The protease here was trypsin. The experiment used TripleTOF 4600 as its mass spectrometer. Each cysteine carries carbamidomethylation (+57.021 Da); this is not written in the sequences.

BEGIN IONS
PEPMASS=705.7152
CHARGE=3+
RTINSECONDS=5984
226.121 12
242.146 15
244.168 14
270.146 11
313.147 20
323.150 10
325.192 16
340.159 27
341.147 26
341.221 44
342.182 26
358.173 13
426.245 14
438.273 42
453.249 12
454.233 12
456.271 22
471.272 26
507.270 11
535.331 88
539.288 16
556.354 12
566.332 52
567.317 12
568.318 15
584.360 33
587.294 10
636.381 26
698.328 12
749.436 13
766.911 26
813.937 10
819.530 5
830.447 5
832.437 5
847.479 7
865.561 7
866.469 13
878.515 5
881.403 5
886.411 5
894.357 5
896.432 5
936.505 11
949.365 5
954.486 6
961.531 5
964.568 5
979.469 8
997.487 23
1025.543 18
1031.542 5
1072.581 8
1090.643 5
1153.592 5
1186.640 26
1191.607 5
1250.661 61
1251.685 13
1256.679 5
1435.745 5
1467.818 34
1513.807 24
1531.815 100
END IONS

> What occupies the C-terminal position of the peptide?
Lysine, i.e. K.

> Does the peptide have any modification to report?
Yes, it has oxidation on M12.

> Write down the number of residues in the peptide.
20 residues long.

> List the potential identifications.
QTGAILPPSPQM[Oxidation]EITPPPPK
Posterior probability: 0.99
Also possible: -

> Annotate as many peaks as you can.
y14: 1531.815
y5: 535.331
y11: 1250.661
b6-18: 566.332
y3: 341.221
y4: 438.273
b4-18: 340.159
b4-17: 341.147
y6: 636.381
y14-18: 1513.807
y9: 1025.543
y2: 244.168
b4: 358.173
internal PQ: 226.121
b5-18: 453.249
b6-17: 567.317
b5-17: 454.233
y15-18^2+: 813.937
b11-18: 1072.581
b9-18: 847.479
y8: 878.515
y10: 1153.592

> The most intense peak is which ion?
The peak at m/z 1531.815 is y14: the last 14 residues (PPSPQMEITPPPPK), charge 1+.

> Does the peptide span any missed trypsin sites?
Zero missed sites.

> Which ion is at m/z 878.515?
The ion observed at m/z 878.515 is y8. It represents the last 8 residues (EITPPPPK), charge 1+.